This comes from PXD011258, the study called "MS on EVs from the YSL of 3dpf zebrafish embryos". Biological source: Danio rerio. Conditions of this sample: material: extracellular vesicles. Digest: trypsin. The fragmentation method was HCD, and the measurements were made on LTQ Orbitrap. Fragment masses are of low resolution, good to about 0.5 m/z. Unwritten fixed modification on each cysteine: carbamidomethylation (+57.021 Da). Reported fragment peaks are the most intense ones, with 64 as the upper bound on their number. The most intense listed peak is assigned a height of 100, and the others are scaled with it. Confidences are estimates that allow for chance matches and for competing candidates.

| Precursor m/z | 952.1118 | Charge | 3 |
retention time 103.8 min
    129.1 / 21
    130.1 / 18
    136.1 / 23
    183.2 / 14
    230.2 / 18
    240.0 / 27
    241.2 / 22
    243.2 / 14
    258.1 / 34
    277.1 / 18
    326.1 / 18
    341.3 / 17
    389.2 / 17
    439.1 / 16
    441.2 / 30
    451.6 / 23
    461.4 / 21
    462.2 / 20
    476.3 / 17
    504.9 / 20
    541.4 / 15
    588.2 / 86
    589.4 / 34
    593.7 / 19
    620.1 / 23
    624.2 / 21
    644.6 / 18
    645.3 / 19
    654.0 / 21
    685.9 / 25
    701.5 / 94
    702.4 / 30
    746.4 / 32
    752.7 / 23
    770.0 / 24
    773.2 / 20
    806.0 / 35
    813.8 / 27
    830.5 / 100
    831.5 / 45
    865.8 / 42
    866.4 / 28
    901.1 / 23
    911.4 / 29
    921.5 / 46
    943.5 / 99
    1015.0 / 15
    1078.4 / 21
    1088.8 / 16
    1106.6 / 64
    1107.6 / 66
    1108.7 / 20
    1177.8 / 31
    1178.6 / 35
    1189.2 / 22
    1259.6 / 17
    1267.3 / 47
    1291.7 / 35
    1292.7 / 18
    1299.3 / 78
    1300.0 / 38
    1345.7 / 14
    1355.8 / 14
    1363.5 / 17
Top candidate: EQPLDDEM[Oxidation]KDAFQNAYLELGGLGER (90%)
Modified residues: oxidation on M8
Precursor mass error: +0.3 ppm
Explained intensity: 44%
Cleavages seen: 10 of 24
From protein: Sodium/potassium-transporting ATPase subunit alpha (atp1a1a.1, Q9DGL6)
Stretches of unproven order: P3-E7, M8-Q13, G20-R25
Explained peaks:
588.2  y6
701.5  y7
830.5  y8
943.5  y9
1106.6  y10
1177.8  y11
1291.7  y12
1015.0  y18++
1299.3  y23++
1363.5  y24++
258.1  b2
1267.3  b23-H2O++
230.2  a2
136.1  imm(Y)
589.4  y6 13C
702.4  y7 13C
831.5  y8 13C
1292.7  y12 13C